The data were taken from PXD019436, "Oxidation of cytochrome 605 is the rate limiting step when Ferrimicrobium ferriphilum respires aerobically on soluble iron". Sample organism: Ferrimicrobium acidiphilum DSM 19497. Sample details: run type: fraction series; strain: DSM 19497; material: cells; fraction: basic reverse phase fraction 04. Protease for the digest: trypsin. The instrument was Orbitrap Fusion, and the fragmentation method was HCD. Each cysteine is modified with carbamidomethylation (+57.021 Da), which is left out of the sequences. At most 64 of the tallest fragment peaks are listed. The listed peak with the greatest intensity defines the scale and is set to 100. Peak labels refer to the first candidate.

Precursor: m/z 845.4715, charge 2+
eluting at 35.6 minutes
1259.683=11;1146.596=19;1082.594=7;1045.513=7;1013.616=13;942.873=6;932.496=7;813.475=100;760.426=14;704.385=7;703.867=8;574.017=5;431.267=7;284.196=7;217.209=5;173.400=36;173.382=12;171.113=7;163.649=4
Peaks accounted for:
  932.496 y9
  1146.596 y11
  1259.683 y12
  703.867 y13^2
  760.426 y14^2
  171.113 b2
  284.196 b3
  431.267 b4
  1013.616 b9
  1082.594 y11-CH4SO
  813.475 precursor-CH4SO^2
Hits:
* AVLFLDVVRPM[+15.9949]SGAAK [0.90]
Chemical formula: C76H128N20O21S
Calculated monoisotopic mass: 1688.9284 Da
Mass error: +0.0 ppm
Explained intensity: 71%
Cleavages seen: 6 of 15
Neutral mass: 1688.928 Da
Order not fixed by the main ion series: A1-V2, D6-V7, V8-R9, P10-K16